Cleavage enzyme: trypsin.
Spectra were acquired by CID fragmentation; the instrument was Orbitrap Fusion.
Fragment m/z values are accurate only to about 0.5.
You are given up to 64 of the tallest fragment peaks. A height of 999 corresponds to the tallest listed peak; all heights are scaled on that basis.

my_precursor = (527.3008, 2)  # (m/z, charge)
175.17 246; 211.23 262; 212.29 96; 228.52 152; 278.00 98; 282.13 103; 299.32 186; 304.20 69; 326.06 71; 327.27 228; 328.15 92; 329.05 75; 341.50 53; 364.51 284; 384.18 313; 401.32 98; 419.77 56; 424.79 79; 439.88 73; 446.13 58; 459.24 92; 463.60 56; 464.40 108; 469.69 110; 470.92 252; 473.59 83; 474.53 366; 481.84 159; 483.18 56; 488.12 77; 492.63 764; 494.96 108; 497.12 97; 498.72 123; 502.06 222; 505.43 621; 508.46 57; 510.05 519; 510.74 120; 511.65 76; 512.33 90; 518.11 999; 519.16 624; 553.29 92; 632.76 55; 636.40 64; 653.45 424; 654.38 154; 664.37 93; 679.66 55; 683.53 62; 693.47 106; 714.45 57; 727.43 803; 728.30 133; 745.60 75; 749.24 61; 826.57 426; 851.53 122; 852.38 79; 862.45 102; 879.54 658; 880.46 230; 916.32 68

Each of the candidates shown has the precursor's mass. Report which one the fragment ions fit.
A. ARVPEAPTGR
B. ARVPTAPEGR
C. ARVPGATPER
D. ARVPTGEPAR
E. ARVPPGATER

Answer: C
Compare the matched b and y ions: 9 for A, 9 for B, 12 for C, 8 for D and 9 for E.

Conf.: firm, 99%
Peak assignments:
175.17  y1
211.23  b2-NH3
299.32  a3
304.20  y2
327.27  b3
364.51  y7++
401.32  y3
464.40  b5-NH3
518.11  p-H2O++
636.40  b7-NH3
653.45  b7
654.38  b7 isotope
727.43  y7
728.30  y7 isotope
826.57  y8
851.53  a9
862.45  b9-NH3
879.54  b9
880.46  b9 isotope